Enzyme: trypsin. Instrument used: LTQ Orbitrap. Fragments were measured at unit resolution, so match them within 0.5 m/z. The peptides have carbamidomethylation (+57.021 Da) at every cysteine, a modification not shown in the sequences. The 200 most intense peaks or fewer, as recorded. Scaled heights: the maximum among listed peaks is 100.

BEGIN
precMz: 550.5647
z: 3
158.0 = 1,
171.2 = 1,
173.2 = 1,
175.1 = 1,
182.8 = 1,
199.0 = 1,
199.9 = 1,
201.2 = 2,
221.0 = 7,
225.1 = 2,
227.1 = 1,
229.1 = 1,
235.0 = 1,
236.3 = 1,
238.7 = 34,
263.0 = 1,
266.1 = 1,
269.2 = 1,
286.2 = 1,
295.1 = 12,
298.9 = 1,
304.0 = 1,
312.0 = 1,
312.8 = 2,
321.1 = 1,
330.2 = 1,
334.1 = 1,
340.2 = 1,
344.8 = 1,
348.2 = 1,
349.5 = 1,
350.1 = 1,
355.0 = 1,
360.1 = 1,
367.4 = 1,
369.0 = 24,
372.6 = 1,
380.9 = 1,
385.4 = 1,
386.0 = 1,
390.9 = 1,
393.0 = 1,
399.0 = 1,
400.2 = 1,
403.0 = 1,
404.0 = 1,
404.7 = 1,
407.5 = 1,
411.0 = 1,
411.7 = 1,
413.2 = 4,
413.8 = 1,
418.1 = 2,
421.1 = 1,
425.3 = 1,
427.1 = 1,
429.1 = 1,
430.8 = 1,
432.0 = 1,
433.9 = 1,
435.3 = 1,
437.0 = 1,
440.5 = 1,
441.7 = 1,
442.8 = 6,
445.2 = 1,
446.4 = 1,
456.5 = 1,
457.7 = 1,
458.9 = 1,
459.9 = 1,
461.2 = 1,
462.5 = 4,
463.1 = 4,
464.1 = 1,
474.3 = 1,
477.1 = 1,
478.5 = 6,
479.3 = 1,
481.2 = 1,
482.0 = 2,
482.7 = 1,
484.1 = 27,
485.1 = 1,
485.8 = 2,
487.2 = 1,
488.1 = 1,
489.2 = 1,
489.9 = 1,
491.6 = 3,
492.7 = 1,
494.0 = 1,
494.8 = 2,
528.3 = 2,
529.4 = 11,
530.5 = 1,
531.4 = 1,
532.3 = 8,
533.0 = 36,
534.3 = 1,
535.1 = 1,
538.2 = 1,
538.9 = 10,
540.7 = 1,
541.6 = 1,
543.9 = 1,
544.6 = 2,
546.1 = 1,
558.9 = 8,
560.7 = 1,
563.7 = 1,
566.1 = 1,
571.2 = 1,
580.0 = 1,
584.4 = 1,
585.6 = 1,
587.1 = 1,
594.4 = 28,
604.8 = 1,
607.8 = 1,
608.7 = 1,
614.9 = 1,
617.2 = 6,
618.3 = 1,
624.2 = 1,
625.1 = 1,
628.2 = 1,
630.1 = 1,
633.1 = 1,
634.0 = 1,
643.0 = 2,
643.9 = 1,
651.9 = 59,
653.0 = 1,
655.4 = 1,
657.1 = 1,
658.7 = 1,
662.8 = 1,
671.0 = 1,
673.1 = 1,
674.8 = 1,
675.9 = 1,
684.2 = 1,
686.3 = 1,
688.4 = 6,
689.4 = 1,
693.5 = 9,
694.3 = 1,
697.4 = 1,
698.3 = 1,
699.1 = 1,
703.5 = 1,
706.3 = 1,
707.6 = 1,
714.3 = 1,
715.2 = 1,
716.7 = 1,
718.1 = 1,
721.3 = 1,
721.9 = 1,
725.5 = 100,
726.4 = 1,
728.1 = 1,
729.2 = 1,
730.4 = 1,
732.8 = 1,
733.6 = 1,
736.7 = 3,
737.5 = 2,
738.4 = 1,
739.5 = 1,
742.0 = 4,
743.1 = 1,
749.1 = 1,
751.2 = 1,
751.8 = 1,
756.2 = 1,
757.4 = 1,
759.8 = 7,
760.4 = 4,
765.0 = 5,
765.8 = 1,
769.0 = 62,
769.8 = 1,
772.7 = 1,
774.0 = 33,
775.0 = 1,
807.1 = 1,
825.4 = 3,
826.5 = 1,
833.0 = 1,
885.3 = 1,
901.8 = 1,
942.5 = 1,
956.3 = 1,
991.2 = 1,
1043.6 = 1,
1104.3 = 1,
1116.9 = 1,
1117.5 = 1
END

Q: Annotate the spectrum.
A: 725.5 (y12++) | 769.0 (y13++) | 651.9 (y11++) | 594.4 (y10++) | 484.1 (y12+++) | 558.9 (y9++) | 759.8 (y13-H2O++) | 688.4 (y6) | 617.2 (y5) | 463.1 (b4) | 418.1 (y3) | 528.3 (y4-H2O) | 201.2 (b2) | 482.0 (b8++) | 689.4 (y6 isotope) | 618.3 (y5 isotope) | 464.1 (b4 isotope)

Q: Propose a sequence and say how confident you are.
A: LSM(ox)DACMHAAQNER, 0.99

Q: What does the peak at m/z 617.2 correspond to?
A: mz=617.2; ion=y5; description=the last 5 residues (AQNER), charge 1+